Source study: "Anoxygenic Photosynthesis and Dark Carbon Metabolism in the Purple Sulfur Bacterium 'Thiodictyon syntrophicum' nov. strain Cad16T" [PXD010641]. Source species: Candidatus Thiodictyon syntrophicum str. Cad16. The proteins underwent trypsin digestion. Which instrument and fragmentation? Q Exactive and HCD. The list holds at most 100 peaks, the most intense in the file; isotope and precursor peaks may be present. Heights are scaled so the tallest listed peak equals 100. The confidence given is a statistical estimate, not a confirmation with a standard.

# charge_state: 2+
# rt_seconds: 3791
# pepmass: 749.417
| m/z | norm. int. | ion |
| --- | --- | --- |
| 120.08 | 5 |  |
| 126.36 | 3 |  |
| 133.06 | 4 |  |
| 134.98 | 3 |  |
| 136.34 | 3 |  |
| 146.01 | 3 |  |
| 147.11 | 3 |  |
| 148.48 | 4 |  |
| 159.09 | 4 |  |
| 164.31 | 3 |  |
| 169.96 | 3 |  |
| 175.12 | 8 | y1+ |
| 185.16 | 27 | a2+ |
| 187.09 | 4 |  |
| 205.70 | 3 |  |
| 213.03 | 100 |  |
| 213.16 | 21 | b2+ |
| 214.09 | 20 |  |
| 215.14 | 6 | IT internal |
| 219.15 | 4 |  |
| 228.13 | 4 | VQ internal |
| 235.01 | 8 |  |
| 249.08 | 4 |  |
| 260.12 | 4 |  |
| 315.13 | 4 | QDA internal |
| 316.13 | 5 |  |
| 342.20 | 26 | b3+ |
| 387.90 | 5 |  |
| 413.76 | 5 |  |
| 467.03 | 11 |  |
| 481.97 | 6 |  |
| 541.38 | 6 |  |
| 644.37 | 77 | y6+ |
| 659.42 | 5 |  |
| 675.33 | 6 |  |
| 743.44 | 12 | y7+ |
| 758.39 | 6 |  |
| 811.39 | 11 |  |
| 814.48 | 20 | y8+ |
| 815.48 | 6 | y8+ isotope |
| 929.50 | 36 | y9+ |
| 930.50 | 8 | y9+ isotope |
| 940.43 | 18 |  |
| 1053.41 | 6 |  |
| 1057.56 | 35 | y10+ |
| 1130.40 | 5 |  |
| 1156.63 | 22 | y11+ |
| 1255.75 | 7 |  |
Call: VIEVQDAVPAITSR [0.99]
Elemental formula: C65H112N18O22; Backbone bonds with an ion: 8 of 13; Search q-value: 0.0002; Organism: Candidatus Thiodictyon; Measured neutral mass: 1496.819 Da